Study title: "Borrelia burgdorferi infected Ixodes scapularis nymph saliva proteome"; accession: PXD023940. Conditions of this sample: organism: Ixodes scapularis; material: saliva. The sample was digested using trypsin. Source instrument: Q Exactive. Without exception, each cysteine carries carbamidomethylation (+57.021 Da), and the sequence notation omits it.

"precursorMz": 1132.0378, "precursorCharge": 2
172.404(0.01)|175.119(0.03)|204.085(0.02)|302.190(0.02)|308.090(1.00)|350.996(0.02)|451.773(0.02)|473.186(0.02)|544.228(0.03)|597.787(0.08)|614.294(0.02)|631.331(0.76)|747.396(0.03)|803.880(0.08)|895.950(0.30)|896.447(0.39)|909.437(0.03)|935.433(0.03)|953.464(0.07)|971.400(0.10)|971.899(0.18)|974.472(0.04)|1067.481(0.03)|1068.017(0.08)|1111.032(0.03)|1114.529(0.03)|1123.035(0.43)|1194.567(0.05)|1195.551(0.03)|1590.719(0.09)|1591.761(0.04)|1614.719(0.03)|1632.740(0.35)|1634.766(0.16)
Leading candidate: EVEDALPVTDREYDHVYGR
Match confidence: 90%
Formula: C98H147N27O35 | Theoretical neutral mass: 2262.0553 Da | Explained intensity: 58% | Backbone bonds with an ion: 8 of 18 | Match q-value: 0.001 | Precursor neutral mass: 2262.061 Da | Stretches of unproven order: E1-E3, P7-D10, R11-E12, Y13-D14, H15-G18
Annotated peaks: 175.119 y1, 473.186 b4, 544.228 b5, 597.787 y9^2+, 614.294 y5-NH3, 631.331 y5, 803.880 y13^2+, 895.950 y15^2+, 896.447 y15^2+ isotope, 909.437 y7, 953.464 y16^2+, 1123.035 precursor-H2O^2+, 1194.567 y9, 1614.719 b14-H2O, 1632.740 b14